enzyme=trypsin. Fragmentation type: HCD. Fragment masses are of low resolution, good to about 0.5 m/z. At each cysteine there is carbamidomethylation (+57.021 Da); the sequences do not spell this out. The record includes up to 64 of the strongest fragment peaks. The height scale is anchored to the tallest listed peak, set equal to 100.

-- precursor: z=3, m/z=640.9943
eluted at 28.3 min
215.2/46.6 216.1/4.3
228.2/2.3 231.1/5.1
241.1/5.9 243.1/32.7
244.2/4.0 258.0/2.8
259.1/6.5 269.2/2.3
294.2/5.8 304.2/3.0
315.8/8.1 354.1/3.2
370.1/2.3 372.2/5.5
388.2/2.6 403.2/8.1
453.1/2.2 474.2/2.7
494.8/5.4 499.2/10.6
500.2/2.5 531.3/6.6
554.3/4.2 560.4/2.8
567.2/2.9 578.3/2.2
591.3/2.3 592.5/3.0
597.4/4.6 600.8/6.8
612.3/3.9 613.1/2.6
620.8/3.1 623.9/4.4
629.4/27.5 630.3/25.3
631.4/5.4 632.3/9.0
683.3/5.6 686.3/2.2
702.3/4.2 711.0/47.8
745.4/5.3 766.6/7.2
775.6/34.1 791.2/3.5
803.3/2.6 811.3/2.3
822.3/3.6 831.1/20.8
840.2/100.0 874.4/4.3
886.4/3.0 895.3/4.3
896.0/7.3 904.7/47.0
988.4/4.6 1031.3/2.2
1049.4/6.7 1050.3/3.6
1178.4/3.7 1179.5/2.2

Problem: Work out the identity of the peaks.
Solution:
m/z 304.2: y2 +ER
m/z 403.2: y3 +V
m/z 531.3: y4 +K
m/z 315.8: y5^2+ +V
m/z 745.4: y6 +D
m/z 600.8: y10^2+
m/z 629.4: y11^2+ +G
m/z 711.0: y12^2+ +Y
m/z 775.6: y13^2+ +E
m/z 840.2: y14^2+ +E
m/z 904.7: y15^2+ +E
m/z 243.1: b2 +LE
m/z 372.2: b3 +E
m/z 831.1: y14-18^2+
m/z 354.1: b3-18
m/z 215.2: a2

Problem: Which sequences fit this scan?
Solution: LEEEYGGRIEDVKVER - 99%

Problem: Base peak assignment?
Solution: m/z 840.2 corresponds to y14^2+, i.e. the last 14 residues (EEYGGRIEDVKVER), charge 2+.

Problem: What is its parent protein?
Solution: ATP-dependent protease PrkA (prkA, P39134), residues 174 to 189.